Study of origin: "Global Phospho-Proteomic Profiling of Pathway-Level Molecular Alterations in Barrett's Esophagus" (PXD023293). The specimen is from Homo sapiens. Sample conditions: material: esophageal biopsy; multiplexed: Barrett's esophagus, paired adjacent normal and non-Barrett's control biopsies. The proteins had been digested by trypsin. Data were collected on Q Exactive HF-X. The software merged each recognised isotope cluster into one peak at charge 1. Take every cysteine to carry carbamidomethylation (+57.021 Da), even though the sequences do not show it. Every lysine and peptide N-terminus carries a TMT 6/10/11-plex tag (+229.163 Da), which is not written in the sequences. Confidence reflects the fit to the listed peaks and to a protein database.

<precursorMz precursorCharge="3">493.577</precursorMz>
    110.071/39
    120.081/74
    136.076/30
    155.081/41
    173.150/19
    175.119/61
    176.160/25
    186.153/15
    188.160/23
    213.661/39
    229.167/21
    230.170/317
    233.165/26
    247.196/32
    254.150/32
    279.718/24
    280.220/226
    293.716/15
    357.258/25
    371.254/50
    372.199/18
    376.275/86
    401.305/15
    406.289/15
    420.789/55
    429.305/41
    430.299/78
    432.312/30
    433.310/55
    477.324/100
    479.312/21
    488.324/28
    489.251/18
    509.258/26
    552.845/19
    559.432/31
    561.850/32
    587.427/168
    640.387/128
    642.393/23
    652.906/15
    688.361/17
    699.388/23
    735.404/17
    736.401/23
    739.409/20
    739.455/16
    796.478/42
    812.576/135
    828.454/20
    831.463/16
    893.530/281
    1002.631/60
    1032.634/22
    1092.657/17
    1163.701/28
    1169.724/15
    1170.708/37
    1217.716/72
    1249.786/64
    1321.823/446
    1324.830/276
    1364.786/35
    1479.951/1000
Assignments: 110.07 imm H; 120.08 imm F; 175.12 y(1); 230.17 tag ion; 372.20 y(3)-CH4SO; 509.26 y(4)-CH4SO; 688.36 b(4)
Suggested sequence: WGSQAFHNM(ox)R, 0.60; or other, 0.40
Measured neutral mass: 1477.709 Da